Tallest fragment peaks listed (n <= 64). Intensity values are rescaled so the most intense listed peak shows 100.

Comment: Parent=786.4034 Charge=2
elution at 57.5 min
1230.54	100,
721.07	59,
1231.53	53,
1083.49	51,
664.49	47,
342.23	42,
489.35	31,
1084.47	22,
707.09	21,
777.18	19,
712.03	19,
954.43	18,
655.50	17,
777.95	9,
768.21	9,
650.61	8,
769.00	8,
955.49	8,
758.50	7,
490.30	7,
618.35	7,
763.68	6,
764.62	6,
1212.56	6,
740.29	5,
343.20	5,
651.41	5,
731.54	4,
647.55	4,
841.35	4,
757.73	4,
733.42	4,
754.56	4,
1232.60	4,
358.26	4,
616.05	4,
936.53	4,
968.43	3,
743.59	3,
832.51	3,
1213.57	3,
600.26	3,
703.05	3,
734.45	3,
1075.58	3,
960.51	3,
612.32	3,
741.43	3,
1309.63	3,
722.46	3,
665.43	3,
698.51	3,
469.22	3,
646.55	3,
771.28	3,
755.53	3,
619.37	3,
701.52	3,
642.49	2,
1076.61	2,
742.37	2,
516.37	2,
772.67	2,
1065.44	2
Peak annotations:
y3 +PIL 342.23
y4 +F 489.35
y5 +E 618.35
y6 +I 731.54
y7 +T 832.51
y8 +K 960.51
y9 +D 1075.58
y11++ +SF 655.50
b5 612.32
b6 +K 740.29
b7 +T 841.35
b8 +I 954.43
b9 +E 1083.49
b10 +F 1230.54
b11++ +P 664.49
b12++ +I 721.07
y5-H2O 600.26
b8-H2O 936.53
b9-H2O 1065.44
b10-H2O 1212.56
b12-H2O++ 712.03
a4 469.22
precursor-H2O++ 777.18
y4 M+1 490.30
y5 M+1 619.37
b6 M+1 741.43
b8 M+1 955.49
y9 M+1 1076.61
b9 M+1 1084.47
b10 M+1 1231.53
Top candidate: FDSFDKTIEFPIL
Conf.: secure, 99%
Monoisotopic mass: 1570.7919 Da | Error: +0.2 ppm | Explained intensity: 77% | Bond coverage: 10 of 12 | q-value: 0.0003

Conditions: Acquisition details: instrument Orbitrap Fusion ETD, fragmentation CID. Fragment masses are of low resolution, good to about 0.5 m/z. Material: synthetic peptides.